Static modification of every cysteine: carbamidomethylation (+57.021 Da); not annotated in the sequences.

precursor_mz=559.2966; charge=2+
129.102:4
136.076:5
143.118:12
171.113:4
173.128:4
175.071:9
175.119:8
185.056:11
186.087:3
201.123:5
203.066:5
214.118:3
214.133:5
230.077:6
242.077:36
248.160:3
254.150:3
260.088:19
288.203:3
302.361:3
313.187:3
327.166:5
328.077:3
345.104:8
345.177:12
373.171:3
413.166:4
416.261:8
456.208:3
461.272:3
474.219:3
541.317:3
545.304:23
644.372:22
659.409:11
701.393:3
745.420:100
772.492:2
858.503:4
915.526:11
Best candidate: DSGITVEQLR [0.99]
Chemical formula: C46H80N14O18
Precursor error: +1.0 ppm
Bond coverage: 8 of 9
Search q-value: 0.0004
Order taken from the database: D1-S2
Interpreted peaks:
129.102:4 "unknown"
136.076:5 "unknown"
143.118:12 "internal GI-CO"
171.113:4 "internal GI"
173.128:4 "internal TV-CO"
175.071:9 "a_2"
175.119:8 "y_1"
185.056:11 "b_2-H2O"
186.087:3 "unknown"
201.123:5 "internal TV"
203.066:5 "b_2"
214.118:3 "unknown"
214.133:5 "unknown"
230.077:6 "unknown"
242.077:36 "b_3-H2O"
248.160:3 "unknown"
254.150:3 "unknown"
260.088:19 "b_3"
288.203:3 "y_2"
302.361:3 "unknown"
313.187:3 "unknown"
327.166:5 "unknown"
328.077:3 "unknown"
345.104:8 "unknown"
345.177:12 "a_4"
373.171:3 "b_4"
413.166:4 "unknown"
416.261:8 "y_3"
456.208:3 "b_5-H2O"
461.272:3 "unknown"
474.219:3 "b_5"
541.317:3 "unknown"
545.304:23 "y_4"
644.372:22 "y_5"
659.409:11 "unknown"
701.393:3 "unknown"
745.420:100 "y_6"
772.492:2 "unknown"
858.503:4 "y_7"
915.526:11 "y_8"

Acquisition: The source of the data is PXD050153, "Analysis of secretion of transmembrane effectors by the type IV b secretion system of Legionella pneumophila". Source organism: Legionella pneumophila. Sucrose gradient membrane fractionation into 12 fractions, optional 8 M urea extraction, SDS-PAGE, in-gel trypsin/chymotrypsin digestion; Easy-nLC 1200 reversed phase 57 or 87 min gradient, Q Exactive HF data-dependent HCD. The protease used was trypsin. How were the ions fragmented? By HCD.